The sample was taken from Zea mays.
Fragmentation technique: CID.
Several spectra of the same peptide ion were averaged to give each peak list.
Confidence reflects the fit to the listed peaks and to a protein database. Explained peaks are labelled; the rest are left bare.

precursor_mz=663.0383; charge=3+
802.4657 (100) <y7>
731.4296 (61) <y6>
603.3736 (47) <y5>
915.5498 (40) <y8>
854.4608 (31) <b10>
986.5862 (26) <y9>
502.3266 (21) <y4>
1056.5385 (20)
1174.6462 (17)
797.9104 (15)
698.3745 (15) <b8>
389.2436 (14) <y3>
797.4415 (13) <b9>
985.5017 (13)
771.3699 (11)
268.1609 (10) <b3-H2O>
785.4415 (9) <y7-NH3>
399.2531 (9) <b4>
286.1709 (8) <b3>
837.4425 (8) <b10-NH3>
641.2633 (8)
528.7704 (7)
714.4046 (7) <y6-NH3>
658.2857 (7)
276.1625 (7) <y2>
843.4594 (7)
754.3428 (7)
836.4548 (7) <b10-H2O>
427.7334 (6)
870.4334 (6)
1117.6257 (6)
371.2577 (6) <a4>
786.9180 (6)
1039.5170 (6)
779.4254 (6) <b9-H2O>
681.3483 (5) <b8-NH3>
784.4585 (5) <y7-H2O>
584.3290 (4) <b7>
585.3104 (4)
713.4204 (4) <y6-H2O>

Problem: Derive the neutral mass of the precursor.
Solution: 1986.093 Da, calculated as (m/z − 1.00728) × 3.

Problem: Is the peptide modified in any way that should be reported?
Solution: Yes, the following: oxidation on M11.

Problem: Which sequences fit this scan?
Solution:
- VSVIGAGNVGM[Oxidation]AIAQTILTR - 99%

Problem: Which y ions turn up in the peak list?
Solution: y2, y3, y4, y5, y6, y7, y8 and y9.